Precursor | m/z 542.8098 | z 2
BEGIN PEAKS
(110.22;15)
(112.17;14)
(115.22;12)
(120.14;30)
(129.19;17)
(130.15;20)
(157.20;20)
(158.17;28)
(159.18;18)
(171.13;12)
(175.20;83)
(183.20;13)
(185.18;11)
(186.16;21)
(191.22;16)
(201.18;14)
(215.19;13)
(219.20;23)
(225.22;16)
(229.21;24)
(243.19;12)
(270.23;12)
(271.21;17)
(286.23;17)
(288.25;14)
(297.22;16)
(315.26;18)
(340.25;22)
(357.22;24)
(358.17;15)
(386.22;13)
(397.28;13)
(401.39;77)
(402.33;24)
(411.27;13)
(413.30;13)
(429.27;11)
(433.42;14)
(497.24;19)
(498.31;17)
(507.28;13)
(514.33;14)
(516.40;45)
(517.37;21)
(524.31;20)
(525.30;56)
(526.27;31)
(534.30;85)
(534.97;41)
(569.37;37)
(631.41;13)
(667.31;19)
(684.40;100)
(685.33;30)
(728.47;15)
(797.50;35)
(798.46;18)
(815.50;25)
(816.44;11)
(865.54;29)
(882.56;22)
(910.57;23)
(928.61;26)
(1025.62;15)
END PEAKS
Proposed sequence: RLSPDDLLR
Certainty: 0.99
PTMs: none; Share of listed intensity explained: 55%; Bond coverage: 8 of 8; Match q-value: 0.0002; Species: Trypanosoma brucei
Fragment ions: 129.19: a1, 157.20: y1-H2O, 158.17: y1-NH3, 175.20: y1, 270.23: b2, 271.21: y2-NH3, 288.25: y2, 340.25: b3-NH3, 357.22: b3, 401.39: y3, 402.33: y3 13C, 516.40: y4, 517.37: y4 13C, 534.30: p-H2O(2+), 569.37: b5, 631.41: y5, 667.31: b6-NH3, 684.40: b6, 685.33: b6 13C, 728.47: y6, 797.50: b7, 815.50: y7, 816.44: y7 13C, 882.56: a8, 910.57: b8, 928.61: y8

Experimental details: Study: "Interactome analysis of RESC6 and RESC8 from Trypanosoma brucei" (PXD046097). The specimen is from Trypanosoma brucei. The study asks how the organizer protein RESC14 shapes protein interactions within the RNA editing substrate binding complex in Trypanosoma brucei mitochondria. RESC6 and RESC8 were TurboID-tagged in a RESC14 RNAi background, biotinylated mitochondrial proteins were pulled down with streptavidin, and the parental 29-13 cells served as the negative control. Sample conditions: strain: procyclic form 29-13; material: mitochondrial extract; extract: streptavidin pulldown of biotinylated proteins; genotype: RESC6-TurboID, RESC14 RNAi. The protease here was trypsin. Instrument used: Orbitrap Fusion Lumos. Fragmentation used: HCD. The fragment scans are low resolution (about ±0.5 m/z).